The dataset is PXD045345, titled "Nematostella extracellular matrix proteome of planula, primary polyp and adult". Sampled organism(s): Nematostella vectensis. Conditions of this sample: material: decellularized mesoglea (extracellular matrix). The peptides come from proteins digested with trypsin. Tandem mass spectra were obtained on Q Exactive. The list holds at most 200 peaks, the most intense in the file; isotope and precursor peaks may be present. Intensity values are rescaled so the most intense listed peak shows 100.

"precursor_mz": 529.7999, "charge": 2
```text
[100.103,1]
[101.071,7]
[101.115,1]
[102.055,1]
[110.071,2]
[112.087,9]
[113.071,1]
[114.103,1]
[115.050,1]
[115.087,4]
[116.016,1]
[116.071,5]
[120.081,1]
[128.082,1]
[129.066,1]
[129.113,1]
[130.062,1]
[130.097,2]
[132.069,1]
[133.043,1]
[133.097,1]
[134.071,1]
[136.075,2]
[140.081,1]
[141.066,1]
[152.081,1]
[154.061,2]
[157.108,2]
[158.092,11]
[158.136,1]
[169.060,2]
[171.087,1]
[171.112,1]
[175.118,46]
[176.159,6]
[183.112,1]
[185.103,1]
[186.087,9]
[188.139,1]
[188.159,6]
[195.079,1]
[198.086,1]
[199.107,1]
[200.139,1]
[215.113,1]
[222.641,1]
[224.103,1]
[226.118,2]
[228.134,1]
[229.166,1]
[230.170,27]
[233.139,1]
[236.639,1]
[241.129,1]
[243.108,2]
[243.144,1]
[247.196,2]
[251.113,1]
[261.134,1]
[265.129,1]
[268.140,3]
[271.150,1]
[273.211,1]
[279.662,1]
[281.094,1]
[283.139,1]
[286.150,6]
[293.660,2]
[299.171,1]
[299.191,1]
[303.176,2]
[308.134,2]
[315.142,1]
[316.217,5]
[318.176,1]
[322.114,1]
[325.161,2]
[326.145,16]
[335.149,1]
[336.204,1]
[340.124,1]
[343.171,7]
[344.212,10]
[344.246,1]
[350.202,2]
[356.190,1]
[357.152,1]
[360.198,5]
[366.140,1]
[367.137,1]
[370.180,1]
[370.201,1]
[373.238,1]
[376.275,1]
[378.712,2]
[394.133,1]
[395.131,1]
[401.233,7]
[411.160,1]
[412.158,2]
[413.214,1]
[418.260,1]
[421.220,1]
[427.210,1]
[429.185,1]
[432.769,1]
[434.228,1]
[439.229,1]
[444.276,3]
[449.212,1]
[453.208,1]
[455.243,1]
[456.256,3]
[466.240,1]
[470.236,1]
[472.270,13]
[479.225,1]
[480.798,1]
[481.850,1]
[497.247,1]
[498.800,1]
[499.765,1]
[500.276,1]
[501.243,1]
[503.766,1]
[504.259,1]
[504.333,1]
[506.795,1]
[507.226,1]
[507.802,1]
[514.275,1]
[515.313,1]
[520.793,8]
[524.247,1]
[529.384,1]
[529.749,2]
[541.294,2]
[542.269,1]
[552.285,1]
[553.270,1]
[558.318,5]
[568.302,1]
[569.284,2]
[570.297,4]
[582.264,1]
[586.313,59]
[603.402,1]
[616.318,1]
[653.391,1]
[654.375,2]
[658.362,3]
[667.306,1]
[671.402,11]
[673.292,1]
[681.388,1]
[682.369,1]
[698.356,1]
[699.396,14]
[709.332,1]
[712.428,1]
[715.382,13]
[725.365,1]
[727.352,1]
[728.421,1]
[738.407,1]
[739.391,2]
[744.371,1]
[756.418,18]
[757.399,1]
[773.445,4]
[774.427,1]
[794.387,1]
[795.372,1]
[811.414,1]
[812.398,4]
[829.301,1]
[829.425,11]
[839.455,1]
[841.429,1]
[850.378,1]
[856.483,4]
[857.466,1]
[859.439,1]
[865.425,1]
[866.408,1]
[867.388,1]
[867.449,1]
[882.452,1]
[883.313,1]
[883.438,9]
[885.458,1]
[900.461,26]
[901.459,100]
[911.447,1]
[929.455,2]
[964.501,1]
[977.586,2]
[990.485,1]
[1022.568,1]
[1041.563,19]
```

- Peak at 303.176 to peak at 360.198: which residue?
  The residue matching the gap of 57.022 is glycine (G), residue mass 57.021.

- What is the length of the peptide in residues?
  Residue count: 8.

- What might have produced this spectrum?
  [TMT6plex]-NGANIGQR [99%]

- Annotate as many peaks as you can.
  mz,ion
586.313,b4+
175.118,y1+
230.170,tag ion
756.418,b6+
699.396,b5+
715.382,y7+
472.270,b3+
671.402,a5+
158.092,y1-NH3+
344.212,b1+
186.087,int(AN)
112.087,R-NH3 immonium
520.793,precursor-H2O++
343.171,y3-NH3+
401.233,b2+
101.071,Q immonium
286.150,y2-NH3+
558.318,a4+
360.198,y3+
316.217,a1+
570.297,y5-NH3+
444.276,a3+
456.256,y4-NH3+
658.362,y6+
157.108,y1-H2O+
739.391,b6-NH3+
243.108,int(GAN)
569.284,b4-NH3+
303.176,y2+
129.066,int(GA)
568.302,b4-H2O+
200.139,int(NI-CO)
129.113,R immonium
373.238,a2+
356.190,int(GANI)
299.171,int(ANI)
228.134,int(NI)
867.449,b7-NH3+
682.369,b5-NH3+
698.356,y7-NH3+
738.407,b6-H2O+
171.112,int(IG)
413.214,int(NIGQ)
455.243,b3-NH3+
681.388,b5-H2O+
728.421,a6+

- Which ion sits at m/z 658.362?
  The annotation at m/z 658.362 is y6+, which stands for the last 6 residues (ANIGQR), charge 1+.